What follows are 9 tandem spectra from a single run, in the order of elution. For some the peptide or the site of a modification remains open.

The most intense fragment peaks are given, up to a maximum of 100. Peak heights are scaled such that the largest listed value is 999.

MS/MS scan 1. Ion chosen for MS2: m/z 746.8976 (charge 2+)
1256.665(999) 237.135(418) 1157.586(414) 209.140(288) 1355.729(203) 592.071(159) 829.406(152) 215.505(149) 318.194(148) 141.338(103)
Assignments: 1256.665 -> y14, 237.135 -> b2, 1157.586 -> y13, 209.140 -> a2, 1355.729 -> y15, 829.406 -> y9, 318.194 -> b3-H2O
Match: HVVGGTLAGATGAEPR (0.90)
Precursor mass error: +0.8 ppm | Explained intensity: 86% | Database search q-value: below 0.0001 | Order taken from the database: G4-L7, A8-R16

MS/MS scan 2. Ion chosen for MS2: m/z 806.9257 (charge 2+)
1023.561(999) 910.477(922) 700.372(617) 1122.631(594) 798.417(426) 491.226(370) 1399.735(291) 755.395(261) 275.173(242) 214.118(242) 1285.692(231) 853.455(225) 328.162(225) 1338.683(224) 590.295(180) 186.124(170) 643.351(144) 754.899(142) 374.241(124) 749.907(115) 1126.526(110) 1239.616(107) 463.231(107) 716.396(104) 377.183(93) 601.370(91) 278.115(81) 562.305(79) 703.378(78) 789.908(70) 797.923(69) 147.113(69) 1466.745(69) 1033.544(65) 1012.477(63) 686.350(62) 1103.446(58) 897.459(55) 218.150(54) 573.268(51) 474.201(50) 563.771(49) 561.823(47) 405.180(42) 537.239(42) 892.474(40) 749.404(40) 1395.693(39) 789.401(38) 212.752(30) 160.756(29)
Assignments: none
Match: no peptide assigned

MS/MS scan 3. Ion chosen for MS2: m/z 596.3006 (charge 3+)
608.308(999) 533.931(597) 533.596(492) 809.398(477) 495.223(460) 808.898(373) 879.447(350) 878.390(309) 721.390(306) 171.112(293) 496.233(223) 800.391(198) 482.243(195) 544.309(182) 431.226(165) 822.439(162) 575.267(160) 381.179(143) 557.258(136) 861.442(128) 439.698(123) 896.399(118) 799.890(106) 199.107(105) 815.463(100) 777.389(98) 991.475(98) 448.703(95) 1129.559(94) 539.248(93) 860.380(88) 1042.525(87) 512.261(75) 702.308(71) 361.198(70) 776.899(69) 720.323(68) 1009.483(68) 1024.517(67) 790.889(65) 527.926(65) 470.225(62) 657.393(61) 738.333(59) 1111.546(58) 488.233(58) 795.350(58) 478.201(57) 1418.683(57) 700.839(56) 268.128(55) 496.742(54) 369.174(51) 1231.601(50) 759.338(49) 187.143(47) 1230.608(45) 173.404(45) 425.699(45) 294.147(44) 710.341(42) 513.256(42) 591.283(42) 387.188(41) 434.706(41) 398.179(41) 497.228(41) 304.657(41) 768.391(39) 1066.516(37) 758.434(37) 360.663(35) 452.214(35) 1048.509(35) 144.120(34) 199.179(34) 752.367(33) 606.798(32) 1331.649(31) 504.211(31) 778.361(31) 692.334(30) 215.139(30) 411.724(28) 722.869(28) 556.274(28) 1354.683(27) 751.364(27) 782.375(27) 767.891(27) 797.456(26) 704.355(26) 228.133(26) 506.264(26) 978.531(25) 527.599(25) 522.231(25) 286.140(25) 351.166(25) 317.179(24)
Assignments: 608.308 -> y5, 809.398 -> y15^2+ iso1, 495.223 -> y4, 808.898 -> y15^2+, 721.390 -> y6, 171.112 -> b2, 800.391 -> y15-NH3^2+, 544.309 -> y5-CH4SO, 431.226 -> y8-H2O^2+, 822.439 -> y7, 575.267 -> PTSTTS internal, 381.179 -> y3, 861.442 -> y8-H2O, 799.890 -> y15-H2O^2+, 199.107 -> PT internal, 815.463 -> y8-CH4SO, 1129.559 -> y10, 1042.525 -> y9, 361.198 -> y6^2+, 776.899 -> y15-CH4SO^2+, 1024.517 -> y9-H2O, 657.393 -> y6-CH4SO, 1111.546 -> y10-H2O, 488.233 -> PTSTT internal, 478.201 -> y4-NH3, 1418.683 -> y13, 700.839 -> y13-H2O^2+, 268.128 -> PTS-H2O internal, 1231.601 -> y11 iso1, 187.143 -> TI-CO internal, 1230.608 -> y11, 294.147 -> y2, 513.256 -> y9-NH3^2+, 591.283 -> y5-NH3, 387.188 -> PTST internal, 304.657 -> y5^2+, 1066.516 -> b11, 606.798 -> y11-H2O^2+, 1331.649 -> y12, 215.139 -> TI internal, 411.724 -> y7^2+, 556.274 -> y10-H2O^2+, 1354.683 -> y13-CH4SO, 751.364 -> y14-H2O^2+, 228.133 -> IN internal, 978.531 -> y9-CH4SO, 286.140 -> PTS internal, 317.179 -> y3-CH4SO
Match: AVPTSTTSYGTIINSM[+15.9949]K (0.99)
Precursor mass error: -1.1 ppm | Explained intensity: 56% | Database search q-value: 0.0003 | Order taken from the database: A1-V2, P3-T4, Y9-G10, M16-K17

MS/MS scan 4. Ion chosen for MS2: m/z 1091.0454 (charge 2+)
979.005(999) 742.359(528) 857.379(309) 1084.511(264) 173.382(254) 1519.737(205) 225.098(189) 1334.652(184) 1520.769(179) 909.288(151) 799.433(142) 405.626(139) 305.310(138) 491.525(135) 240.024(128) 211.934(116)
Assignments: 979.005 -> y17^2+, 742.359 -> y6, 857.379 -> y7, 1084.511 -> y9, 1519.737 -> y13, 225.098 -> b2, 1334.652 -> y11
Match: SHPIVQGQHININ[+0.9840]SFTMTR (0.90)
Precursor mass error: -1.6 ppm | Explained intensity: 66% | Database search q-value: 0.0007 | Order taken from the database: S1-H2, P3-Q6, G7-Q8, H9-I10, N11-I12, S14-R19

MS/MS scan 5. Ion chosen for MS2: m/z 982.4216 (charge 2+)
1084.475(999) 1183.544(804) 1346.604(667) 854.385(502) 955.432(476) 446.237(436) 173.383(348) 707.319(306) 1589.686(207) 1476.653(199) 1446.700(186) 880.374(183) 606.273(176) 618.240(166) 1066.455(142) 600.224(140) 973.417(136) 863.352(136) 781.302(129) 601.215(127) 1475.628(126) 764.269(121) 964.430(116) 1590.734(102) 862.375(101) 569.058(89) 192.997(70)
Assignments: 1084.475 -> y9, 1183.544 -> y10, 1346.604 -> y11, 854.385 -> y7, 955.432 -> y8, 446.237 -> y4, 707.319 -> y6, 1589.686 -> y13, 880.374 -> b8, 606.273 -> y5, 618.240 -> b6, 1066.455 -> y9-H2O, 600.224 -> b6-H2O, 973.417 -> parent-H2O^2+, 863.352 -> b8-NH3, 781.302 -> b7, 601.215 -> b6-NH3, 1475.628 -> y12, 764.269 -> b7-NH3, 862.375 -> b8-H2O
Match: TGSQ[+0.9840]NEYVETFTC[+57.0215]PSSR (0.90)
Precursor mass error: +1.1 ppm | Explained intensity: 85% | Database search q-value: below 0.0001 | Order taken from the database: T1-Q4, P14-R17

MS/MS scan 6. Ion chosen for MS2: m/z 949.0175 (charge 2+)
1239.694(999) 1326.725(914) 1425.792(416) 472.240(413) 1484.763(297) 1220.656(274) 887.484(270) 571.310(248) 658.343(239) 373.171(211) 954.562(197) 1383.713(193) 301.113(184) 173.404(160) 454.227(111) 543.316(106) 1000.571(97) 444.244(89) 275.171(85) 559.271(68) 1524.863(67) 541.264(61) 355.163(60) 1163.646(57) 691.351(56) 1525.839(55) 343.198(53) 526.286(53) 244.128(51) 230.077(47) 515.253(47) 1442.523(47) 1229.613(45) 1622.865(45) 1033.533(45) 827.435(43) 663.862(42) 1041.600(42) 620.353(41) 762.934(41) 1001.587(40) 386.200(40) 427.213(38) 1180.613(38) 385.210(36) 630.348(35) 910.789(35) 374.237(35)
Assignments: 1239.694 -> y13, 1326.725 -> y14, 1425.792 -> y15, 472.240 -> b5, 571.310 -> b6, 658.343 -> b7, 373.171 -> b4, 954.562 -> y10, 454.227 -> b5-H2O, 543.316 -> a6, 444.244 -> a5, 275.171 -> y3, 1524.863 -> y16, 355.163 -> b4-H2O, 244.128 -> b3, 1622.865 -> b17, 663.862 -> y14^2+, 1041.600 -> y11, 620.353 -> y13^2+, 762.934 -> y16^2+, 385.210 -> GVEV internal, 630.348 -> a7, 374.237 -> y4
Match: SGVEVVSPTSPLGQ[+0.9840]ALVGAK (0.80)

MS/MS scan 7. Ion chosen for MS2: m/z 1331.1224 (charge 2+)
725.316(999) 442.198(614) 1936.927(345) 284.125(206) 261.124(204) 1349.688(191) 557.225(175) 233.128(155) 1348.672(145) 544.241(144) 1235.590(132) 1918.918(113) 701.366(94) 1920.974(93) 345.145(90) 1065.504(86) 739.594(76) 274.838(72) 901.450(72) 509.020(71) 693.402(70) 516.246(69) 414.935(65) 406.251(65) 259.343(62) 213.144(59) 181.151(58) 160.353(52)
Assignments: 725.316 -> y6, 442.198 -> y3, 1936.927 -> b20, 284.125 -> PAD internal, 261.124 -> PY internal, 557.225 -> y4, 233.128 -> PY-CO internal, 544.241 -> PADPY internal, 1918.918 -> b20-H2O, 701.366 -> b7, 345.145 -> y2, 1065.504 -> b11
Match: KAIMDAASGGYGLIDGTDTVPADPYY (0.90)
Precursor mass error: -0.5 ppm | Explained intensity: 70% | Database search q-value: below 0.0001 | Order taken from the database: K1-A7, S8-Y11, G12-V20, P21-A22

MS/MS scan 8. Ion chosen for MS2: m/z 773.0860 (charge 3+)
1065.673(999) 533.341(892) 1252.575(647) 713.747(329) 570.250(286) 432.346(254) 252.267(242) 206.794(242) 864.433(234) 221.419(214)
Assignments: 1065.673 -> y11, 533.341 -> y11^2+, 1252.575 -> b12, 570.250 -> b11^2+
Match: GSMEMAHGQLPLPGPAVLSLLAK (0.60)

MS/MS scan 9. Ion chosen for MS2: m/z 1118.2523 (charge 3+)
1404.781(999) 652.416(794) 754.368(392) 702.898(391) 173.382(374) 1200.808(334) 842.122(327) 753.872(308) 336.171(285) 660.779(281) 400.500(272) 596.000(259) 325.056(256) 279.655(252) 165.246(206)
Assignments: 1404.781 -> y13, 652.416 -> y6, 702.898 -> y13^2+
Match: TAANSQEYAEAISAVLSQLPQGLEDLPPVLAR picked at isotope +1 (0.60)

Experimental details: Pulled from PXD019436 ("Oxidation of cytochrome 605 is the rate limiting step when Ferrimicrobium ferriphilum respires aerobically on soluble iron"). The sample comes from Ferrimicrobium acidiphilum DSM 19497. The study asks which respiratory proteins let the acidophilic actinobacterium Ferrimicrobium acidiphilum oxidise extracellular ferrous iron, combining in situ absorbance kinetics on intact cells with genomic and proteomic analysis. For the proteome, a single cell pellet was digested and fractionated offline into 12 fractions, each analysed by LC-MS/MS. Experimental condition: strain: DSM 19497; material: cells. Peptides were generated by digestion with trypsin. Acquisition details: instrument Orbitrap Fusion, fragmentation HCD.